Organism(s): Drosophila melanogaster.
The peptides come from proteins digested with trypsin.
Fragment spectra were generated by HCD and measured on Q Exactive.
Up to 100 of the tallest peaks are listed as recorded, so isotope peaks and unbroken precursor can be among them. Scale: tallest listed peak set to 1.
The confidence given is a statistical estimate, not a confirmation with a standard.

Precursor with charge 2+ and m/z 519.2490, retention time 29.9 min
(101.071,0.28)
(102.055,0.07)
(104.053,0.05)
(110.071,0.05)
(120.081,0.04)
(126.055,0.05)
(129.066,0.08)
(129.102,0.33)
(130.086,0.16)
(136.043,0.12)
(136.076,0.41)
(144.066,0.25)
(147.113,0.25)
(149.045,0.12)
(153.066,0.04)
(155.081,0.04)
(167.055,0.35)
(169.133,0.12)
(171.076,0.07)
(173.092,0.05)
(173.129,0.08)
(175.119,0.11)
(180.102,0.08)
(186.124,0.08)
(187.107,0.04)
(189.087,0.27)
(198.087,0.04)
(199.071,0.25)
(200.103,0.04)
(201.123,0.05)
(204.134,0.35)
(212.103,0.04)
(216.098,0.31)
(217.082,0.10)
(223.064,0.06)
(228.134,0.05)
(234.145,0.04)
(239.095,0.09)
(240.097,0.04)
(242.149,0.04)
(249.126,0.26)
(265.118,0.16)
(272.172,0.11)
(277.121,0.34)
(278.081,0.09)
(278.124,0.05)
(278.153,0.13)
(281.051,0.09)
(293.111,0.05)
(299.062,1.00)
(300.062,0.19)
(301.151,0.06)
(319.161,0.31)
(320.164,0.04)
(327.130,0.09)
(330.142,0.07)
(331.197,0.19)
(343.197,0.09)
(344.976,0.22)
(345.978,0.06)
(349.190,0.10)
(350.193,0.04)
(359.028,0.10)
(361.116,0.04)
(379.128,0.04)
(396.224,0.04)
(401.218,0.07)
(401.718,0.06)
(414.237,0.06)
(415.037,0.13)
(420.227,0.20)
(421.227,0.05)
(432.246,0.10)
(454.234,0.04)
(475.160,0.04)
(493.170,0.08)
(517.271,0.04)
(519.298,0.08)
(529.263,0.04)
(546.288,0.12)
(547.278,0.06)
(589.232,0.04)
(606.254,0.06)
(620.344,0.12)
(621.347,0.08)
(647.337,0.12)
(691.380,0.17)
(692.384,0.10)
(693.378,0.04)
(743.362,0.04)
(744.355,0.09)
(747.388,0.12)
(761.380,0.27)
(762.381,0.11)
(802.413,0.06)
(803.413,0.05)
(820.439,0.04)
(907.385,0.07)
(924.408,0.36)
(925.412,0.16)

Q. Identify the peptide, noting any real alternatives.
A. IM[Dioxidation]NTNIDGK
Probability correct: 0.90

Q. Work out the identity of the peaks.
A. 147.113: y1 +K | 204.134: y2 +G | 319.161: y3 +D | 432.246: y4 +I | 546.288: y5 +N | 647.337: y6 +T | 761.380: y7 +N | 924.408: y8 +M[Dioxidation] | 277.121: b2 +IM[Dioxidation] | 606.254: b5 +NTN | 129.102: y1-H2O | 130.086: y1-NH3 | 186.124: y2-H2O | 187.107: y2-NH3 | 301.151: y3-H2O | 414.237: y4-H2O | 529.263: y5-NH3 | 743.362: y7-H2O | 744.355: y7-NH3 | 907.385: y8-NH3 | 589.232: b5-NH3 | 249.126: a2 | 330.142: internal NTN | 361.116: internal M[Dioxidation]NT-H2O | 379.128: internal M[Dioxidation]NT | 493.170: internal M[Dioxidation]NTN | 104.053: immonium M | 278.124: b2 isotope | 320.164: y3 isotope | 762.381: y7 isotope | 925.412: y8 isotope

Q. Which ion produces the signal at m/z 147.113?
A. The ion y1 accounts for m/z 147.113: the last residue (K), charge 1+.

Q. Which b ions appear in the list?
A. b2 and b5.

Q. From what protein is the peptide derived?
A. Small ribosomal subunit protein uS13 (RpS18, P41094), residues 15 to 23; the same sequence is also encoded elsewhere (other genes: 1).